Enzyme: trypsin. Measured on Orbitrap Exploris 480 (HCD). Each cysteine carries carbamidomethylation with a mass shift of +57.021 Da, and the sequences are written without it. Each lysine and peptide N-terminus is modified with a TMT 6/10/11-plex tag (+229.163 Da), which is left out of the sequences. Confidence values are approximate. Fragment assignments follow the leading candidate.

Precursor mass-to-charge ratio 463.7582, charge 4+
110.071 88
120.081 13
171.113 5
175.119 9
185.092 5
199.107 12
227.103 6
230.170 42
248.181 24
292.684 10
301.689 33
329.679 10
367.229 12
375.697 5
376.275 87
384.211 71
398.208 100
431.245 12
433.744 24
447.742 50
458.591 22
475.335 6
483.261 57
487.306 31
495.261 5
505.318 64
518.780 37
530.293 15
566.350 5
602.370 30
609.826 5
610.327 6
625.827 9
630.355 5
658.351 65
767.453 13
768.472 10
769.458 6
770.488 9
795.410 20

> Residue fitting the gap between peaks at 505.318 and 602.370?
Gap: 97.052 | Match: proline (P) | Residue mass: 97.053

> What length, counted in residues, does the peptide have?
A total of 12 residues.

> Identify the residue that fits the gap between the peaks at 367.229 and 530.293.
Here the gap is 163.064, a match for tyrosine (Y) with its residue mass of 163.063.

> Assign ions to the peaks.
398.208 b(4)(2+)
110.071 imm. H
376.275 y(1)
658.351 b(3)
505.318 y(2)
483.261 b(6)(2+)
447.742 b(5)(2+)
230.170 whole tag
518.780 b(7)(2+)
301.689 y(3)(2+)
487.306 y(2)-H2O
602.370 y(3)
795.410 b(4)
530.293 b(2)
367.229 b(1)
199.107 int. PE-CO
292.684 y(3)-H2O(2+)
329.679 b(3)(2+)
625.827 b(9)(2+)
227.103 int. PE
630.355 a(3)
171.113 int. VA

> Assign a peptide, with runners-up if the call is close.
HYQHVAAVDPEK - very high

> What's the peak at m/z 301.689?
The ion y(3)(2+) accounts for m/z 301.689: the last 3 residues (PEK), charge 2+.

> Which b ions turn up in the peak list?
b1, b2, b3, b4, b5, b6, b7 and b9.